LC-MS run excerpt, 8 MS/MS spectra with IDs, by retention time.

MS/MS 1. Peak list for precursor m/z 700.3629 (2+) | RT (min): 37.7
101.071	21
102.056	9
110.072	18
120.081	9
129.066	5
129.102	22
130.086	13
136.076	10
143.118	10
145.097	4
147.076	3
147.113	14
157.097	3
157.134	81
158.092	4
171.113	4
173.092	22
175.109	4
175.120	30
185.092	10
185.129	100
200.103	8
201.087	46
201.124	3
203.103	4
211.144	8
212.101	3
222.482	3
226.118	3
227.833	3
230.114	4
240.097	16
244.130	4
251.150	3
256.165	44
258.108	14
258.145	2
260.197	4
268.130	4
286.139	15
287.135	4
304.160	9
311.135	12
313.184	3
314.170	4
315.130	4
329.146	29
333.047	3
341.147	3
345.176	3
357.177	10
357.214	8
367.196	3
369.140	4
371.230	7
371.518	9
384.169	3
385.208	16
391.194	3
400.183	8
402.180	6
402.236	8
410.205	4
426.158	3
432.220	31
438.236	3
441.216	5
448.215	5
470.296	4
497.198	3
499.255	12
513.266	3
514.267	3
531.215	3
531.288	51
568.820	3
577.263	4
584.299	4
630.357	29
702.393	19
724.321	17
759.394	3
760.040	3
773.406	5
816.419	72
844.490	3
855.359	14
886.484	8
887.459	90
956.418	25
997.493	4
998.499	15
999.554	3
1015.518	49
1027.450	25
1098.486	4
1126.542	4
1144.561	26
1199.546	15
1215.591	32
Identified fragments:
  175.120 y1
  304.160 y2
  432.220 y3
  531.288 y4
  630.357 y5
  816.419 y7
  887.459 y8
  1015.518 y9
  1144.561 y10
  1215.591 y11
  185.129 b2
  256.165 b3
  385.208 b4
  513.266 b5
  584.299 b6
  158.092 y1-NH3
  287.135 y2-NH3
  514.267 y4-NH3
  499.255 y9-H2O²⁺
  1126.542 y10-H2O
  367.196 b4-H2O
  157.134 a2
  357.214 a4
  143.118 internal AV-CO
  171.113 internal AV
  173.092 internal AE-CO
  200.103 internal QA
  201.087 internal AE
  230.114 internal EQ-CO
  240.097 internal EQ-H2O
  258.108 internal EQ
  286.139 internal DAV
  311.135 internal AEQ-H2O
  314.170 internal LAE
  315.130 internal QAD
  329.146 internal AEQ
  357.177 internal VQE
  400.183 internal AEQA
  101.071 immonium Q
  102.056 immonium E
Rank 1: ALAEQADAVVQER
ID confidence: 99%
Chemical formula: C58H98N18O22; Mass error: +0.7 ppm; Species: Myxococcus xanthus
Probable co-eluting peptide: TTTAATMFEGSER [z=2] - b2 203.103, y3 391.194, y4 448.215, y6 724.321, y8 956.418, y9 1027.450, y10 1098.486

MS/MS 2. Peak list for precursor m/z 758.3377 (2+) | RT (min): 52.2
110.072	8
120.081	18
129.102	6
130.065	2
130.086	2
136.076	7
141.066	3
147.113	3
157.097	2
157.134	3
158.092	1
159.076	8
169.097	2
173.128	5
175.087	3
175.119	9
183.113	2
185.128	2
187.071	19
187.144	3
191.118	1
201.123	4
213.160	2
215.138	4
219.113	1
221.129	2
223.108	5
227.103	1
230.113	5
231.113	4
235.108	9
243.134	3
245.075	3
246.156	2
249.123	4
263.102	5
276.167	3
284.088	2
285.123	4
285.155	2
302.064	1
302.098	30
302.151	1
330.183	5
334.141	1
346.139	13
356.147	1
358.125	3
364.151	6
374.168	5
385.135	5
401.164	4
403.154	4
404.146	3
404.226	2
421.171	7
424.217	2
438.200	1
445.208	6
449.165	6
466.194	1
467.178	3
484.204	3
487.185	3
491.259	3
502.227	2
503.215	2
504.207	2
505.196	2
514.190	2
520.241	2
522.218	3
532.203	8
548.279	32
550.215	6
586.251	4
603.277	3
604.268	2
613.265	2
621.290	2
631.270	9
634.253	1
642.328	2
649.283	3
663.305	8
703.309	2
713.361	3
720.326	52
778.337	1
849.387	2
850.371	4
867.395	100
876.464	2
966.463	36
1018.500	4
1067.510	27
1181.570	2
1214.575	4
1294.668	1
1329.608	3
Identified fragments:
  175.119 y1
  276.167 y2
  404.226 y3
  491.259 y4
  548.279 y5
  663.305 y6
  720.326 y7
  867.395 y8
  966.463 y9
  1067.510 y10
  1214.575 y11
  1329.608 y12
  187.071 b2
  302.098 b3
  449.165 b4
  550.215 b5
  649.283 b6
  158.092 y1-NH3
  849.387 y8-H2O
  850.371 y8-NH3
  284.088 b3-H2O
  532.203 b5-H2O
  631.270 b6-H2O
  778.337 b7-H2O
  159.076 a2
  421.171 a4
  522.218 a5
  621.290 a6
  173.128 internal TV-CO
  183.113 internal TV-H2O
  201.123 internal TV
  221.129 internal FT-CO
  230.113 internal QT
  231.113 internal FT-H2O
  235.108 internal DF-CO
  245.075 internal ED
  249.123 internal FT
  263.102 internal DF
  346.139 internal DFT-H2O
  364.151 internal DFT
  374.168 internal GSQT
  120.081 immonium F
Rank 1: GEDFTVFGDGSQTR
ID confidence: 99%
Chemical formula: C64H94N18O25; Mass error: -1.9 ppm; Species: Myxococcus xanthus

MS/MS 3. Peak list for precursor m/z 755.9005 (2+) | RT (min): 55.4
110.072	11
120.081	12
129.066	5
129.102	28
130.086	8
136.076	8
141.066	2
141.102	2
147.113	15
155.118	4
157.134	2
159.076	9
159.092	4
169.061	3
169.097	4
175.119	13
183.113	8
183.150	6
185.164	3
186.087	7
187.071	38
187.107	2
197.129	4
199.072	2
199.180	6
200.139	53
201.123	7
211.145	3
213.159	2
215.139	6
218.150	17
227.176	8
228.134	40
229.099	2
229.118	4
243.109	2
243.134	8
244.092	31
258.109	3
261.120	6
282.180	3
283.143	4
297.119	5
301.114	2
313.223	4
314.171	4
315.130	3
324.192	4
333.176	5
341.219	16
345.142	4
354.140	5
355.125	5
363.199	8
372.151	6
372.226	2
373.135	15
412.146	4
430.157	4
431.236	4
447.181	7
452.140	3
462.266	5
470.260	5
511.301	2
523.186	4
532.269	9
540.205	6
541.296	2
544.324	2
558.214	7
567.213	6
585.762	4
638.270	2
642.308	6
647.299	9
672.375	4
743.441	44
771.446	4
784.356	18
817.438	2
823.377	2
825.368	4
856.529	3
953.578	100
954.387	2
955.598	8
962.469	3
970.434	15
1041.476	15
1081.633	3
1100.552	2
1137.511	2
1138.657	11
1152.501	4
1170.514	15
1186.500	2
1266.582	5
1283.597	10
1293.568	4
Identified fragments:
  175.119 y1
  363.199 y3
  462.266 y4
  743.441 y7
  372.226 y7²⁺
  856.529 y8
  953.578 y9
  1081.633 y10
  1138.657 y11
  187.071 b2
  244.092 b3
  373.135 b4
  430.157 b5
  558.214 b6
  169.061 b2-H2O
  355.125 b4-H2O
  412.146 b5-H2O
  540.205 b6-H2O
  159.076 a2
  345.142 a4
  258.109 internal AGE
  282.180 internal IPA
  297.119 internal EGQ-H2O
  315.130 internal EGQ
  372.151 internal GEGQ
Rank 1: DAGEGQPIPALVSTR
ID confidence: 99%
Chemical formula: C64H107N19O23; Mass error: +5.1 ppm; Species: Myxococcus xanthus
Probable co-eluting peptide: NLLEAWHDAQDAK [z=2] - y1 147.113, y2 218.150, b2 228.134, y3 333.176, b3 341.219, b4 470.260, y5 532.269, b5 541.296, y6 647.299, y7 784.356, y8 970.434, y9 1041.476, y10 1170.514, y11 1283.597

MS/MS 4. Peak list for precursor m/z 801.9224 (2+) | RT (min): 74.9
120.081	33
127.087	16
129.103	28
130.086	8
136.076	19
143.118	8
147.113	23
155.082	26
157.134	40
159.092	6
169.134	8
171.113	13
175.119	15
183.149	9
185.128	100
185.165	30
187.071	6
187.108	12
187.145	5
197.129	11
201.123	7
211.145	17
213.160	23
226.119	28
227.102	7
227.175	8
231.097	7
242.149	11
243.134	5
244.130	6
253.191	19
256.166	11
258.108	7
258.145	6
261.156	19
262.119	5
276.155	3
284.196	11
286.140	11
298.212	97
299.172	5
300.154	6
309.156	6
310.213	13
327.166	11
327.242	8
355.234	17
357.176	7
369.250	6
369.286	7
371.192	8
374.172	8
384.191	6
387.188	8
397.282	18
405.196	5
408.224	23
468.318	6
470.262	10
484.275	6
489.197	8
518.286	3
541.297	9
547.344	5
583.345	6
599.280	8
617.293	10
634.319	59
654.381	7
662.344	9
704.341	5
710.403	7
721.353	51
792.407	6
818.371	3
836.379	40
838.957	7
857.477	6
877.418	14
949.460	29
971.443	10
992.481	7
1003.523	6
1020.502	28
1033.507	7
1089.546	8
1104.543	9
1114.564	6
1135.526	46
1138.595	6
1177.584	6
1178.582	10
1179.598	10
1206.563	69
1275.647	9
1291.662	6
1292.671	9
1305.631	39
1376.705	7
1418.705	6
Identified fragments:
  147.113 y1
  261.156 y2
  408.224 y3
  634.319 y5
  721.353 y6
  836.379 y7
  949.460 y8
  1020.502 y9
  1135.526 y10
  1206.563 y11
  1305.631 y12
  1418.705 y13
  185.128 b2
  298.212 b3
  397.282 b4
  468.318 b5
  583.345 b6
  654.381 b7
  129.103 y1-H2O
  130.086 y1-NH3
  244.130 y2-NH3
  617.293 y5-NH3
  818.371 y7-H2O
  157.134 a2
  369.286 a4
  143.118 internal VA-CO
  171.113 internal VA
  185.165 internal IV-CO
  187.071 internal AD
  213.160 internal IV
  227.102 internal PE
  227.175 internal LI
  258.108 internal ADA
  262.119 internal FN
  284.196 internal IVA
  286.140 internal VAD
  300.154 internal DAL
  357.176 internal VADA
  371.192 internal ADAL
  374.172 internal PEF
  387.188 internal ALDS
  120.081 immonium F
Rank 1: ALIVADALDSPEFNK
ID confidence: 99%
Chemical formula: C72H115N17O24; Mass error: +0.1 ppm; Species: Myxococcus xanthus
Probable co-eluting peptide: FFRPNPTGDGTTEQFYTVSIK [z=3] - y5 547.344, b5 662.344, y6 710.403, y7 857.477

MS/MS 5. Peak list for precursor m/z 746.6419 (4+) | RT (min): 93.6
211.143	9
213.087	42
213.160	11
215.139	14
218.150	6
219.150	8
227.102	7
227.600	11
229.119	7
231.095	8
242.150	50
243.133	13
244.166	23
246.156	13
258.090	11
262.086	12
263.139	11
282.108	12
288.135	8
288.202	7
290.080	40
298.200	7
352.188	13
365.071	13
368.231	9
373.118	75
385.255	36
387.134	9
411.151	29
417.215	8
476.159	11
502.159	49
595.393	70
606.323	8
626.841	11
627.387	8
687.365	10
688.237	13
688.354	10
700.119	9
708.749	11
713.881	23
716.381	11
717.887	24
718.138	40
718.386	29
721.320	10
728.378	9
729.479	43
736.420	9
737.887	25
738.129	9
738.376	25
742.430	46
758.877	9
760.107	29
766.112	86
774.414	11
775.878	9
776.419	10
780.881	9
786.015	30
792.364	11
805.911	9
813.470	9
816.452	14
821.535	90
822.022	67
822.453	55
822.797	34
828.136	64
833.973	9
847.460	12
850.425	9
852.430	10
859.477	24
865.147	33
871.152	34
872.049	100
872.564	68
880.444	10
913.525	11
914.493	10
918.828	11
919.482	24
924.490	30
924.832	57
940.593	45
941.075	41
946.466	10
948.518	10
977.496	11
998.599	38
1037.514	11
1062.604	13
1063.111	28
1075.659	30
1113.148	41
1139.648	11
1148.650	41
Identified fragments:
  288.202 y2
  385.255 y3
  595.393 y5
  298.200 y5²⁺
  1075.659 y11
  729.479 y14²⁺
  786.015 y15²⁺
  821.535 y16²⁺
  872.049 y17²⁺
  940.593 y18²⁺
  627.387 y18³⁺
  1062.604 y20²⁺
  708.749 y20³⁺
  1113.148 y21²⁺
  742.430 y21³⁺
  1148.650 y22²⁺
  766.112 y22³⁺
  828.136 y23³⁺
  871.152 y24³⁺
  924.490 y25³⁺
  717.887 y26⁴⁺
  213.087 b2
  373.118 b3
  502.159 b4
  688.237 b5
  368.231 y3-NH3
  1139.648 y22-H2O²⁺
  211.143 internal PL
  231.095 internal TE
  242.150 internal GAL
  258.090 internal PC(cam)
  262.086 internal C(cam)E-CO
  290.080 internal C(cam)E
  387.134 internal PC(cam)E
  476.159 internal C(cam)EW
  718.138 y26⁴⁺ M+1
  718.386 y26⁴⁺ M+2
  924.832 y25³⁺ M+1
  1063.111 y20²⁺ M+1
Rank 1: DPC(cam)EWATEDHTALLLRPAGALAPLPLR
ID confidence: 99%
Chemical formula: C133H211N37O39S; Mass error: -0.0 ppm; Species: Myxococcus xanthus

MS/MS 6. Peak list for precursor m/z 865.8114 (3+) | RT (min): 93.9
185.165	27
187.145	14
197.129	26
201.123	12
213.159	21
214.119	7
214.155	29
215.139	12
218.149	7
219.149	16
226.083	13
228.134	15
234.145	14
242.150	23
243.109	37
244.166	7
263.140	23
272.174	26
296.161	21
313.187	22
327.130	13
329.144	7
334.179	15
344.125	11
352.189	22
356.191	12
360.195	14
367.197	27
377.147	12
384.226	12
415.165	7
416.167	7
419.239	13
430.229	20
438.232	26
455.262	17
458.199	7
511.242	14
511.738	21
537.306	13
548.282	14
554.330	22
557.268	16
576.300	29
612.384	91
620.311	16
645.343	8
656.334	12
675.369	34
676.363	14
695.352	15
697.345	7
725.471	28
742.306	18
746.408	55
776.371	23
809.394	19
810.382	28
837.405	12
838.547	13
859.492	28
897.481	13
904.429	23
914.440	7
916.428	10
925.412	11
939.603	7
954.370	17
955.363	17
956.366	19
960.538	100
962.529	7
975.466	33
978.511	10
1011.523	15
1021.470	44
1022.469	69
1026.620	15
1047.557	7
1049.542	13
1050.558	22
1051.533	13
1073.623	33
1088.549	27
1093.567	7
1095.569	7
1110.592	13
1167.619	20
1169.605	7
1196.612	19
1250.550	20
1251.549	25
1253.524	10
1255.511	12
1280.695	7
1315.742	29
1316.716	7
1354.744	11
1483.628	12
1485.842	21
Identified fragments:
  234.145 y2
  576.300 y5
  675.369 y6
  746.408 y7
  859.492 y8
  960.538 y9
  1073.623 y10
  1485.842 y14
  242.150 b2
  313.187 b3
  384.226 b4
  455.262 b5
  554.330 b6
  897.481 b9
  1011.523 b10
  1110.592 b11
  1167.619 b12
  1280.695 b13
  296.161 b3-NH3
  367.197 b4-NH3
  438.232 b5-NH3
  1093.567 b11-NH3
  214.155 a2
  214.119 internal AAA
  329.144 internal VND
  356.191 internal INQ
  458.199 internal SQQN
Rank 1: QIAAAVSQQNVGINQITLAVNDLSK
ID confidence: 99%
Chemical formula: C111H191N33O38; Mass error: +3.7 ppm; Species: Myxococcus xanthus
Probable co-eluting peptide: WENPPTKEDVTLVLAQMQEAAAR [z=3] - y7 776.371, y8 904.429, y9 975.466, y10 1088.549

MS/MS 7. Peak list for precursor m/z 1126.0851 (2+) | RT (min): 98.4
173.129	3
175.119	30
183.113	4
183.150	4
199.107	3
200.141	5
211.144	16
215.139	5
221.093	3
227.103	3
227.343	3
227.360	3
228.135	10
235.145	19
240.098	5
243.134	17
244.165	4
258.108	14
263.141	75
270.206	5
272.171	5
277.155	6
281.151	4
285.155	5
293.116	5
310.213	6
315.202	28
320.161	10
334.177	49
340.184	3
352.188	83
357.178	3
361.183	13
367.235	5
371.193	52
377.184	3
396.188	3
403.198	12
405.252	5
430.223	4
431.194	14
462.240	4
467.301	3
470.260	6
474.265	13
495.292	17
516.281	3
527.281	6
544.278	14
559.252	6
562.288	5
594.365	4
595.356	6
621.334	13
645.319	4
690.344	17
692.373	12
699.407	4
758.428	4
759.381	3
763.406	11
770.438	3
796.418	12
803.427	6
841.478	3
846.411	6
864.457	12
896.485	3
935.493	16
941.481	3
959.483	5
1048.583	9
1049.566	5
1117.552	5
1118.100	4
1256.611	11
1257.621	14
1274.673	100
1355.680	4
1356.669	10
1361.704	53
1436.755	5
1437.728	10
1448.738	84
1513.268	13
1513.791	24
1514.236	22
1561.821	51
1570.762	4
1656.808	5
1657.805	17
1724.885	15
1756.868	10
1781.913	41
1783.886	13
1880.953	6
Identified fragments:
  175.119 y1
  361.183 y3
  474.265 y4
  621.334 y5
  692.373 y6
  763.406 y7
  864.457 y8
  935.493 y9
  1048.583 y10
  1274.673 y12
  1361.704 y13
  1448.738 y14
  1561.821 y15
  1724.885 y16
  1781.913 y17
  243.134 b2
  371.193 b3
  470.260 b4
  527.281 b5
  690.344 b6
  803.427 b7
  516.281 y10-NH3²⁺
  959.483 b9-H2O
  215.139 a2
  199.107 internal PE-CO
  200.141 internal QV-CO
  221.093 internal GY
  227.103 internal PE
  228.135 internal QV
  240.098 internal EQ-H2O
  258.108 internal EQ
  277.155 internal YL
  285.155 internal QVG
  320.161 internal VGY
  334.177 internal GYL
  340.184 internal PEI
  357.178 internal EQV
Rank 1: LEQVGYLSSPEIATAAFLADR
ID confidence: 99%
Chemical formula: C101H159N25O33; Mass error: +1.1 ppm; Species: Myxococcus xanthus

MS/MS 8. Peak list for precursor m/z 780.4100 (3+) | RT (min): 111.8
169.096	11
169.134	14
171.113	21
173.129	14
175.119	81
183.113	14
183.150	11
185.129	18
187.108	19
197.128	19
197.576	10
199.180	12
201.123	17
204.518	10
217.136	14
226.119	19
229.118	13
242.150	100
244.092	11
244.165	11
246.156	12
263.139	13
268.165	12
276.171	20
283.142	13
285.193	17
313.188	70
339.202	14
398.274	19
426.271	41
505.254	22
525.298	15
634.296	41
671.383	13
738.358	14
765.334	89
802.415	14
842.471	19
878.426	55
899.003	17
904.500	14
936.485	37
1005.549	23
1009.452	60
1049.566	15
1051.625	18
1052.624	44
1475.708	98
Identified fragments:
  175.119 y1
  246.156 y2
  505.254 y4
  634.296 y5
  765.334 y6
  878.426 y7
  1009.452 y8
  1475.708 y13
  738.358 y13²⁺
  802.415 y14²⁺
  242.150 b3
  313.188 b4
  426.271 b5
  285.193 a4
  398.274 a5
  171.113 internal GL
  185.129 internal LA
  226.119 internal PGA
  276.171 internal FK
  339.202 internal PGAL
Rank 1: AGLALYFKPGALQMLMEMQAR
ID confidence: 99%
Chemical formula: C105H171N27O27S3; Mass error: +3.5 ppm; Species: Myxococcus xanthus

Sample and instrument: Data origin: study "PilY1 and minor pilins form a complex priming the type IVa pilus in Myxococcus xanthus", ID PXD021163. The analysed material came from Myxococcus xanthus DK 1622. The sample: strain: DK1622 derivative. The peptides result from digestion with trypsin. Note that the instrument was Q Exactive.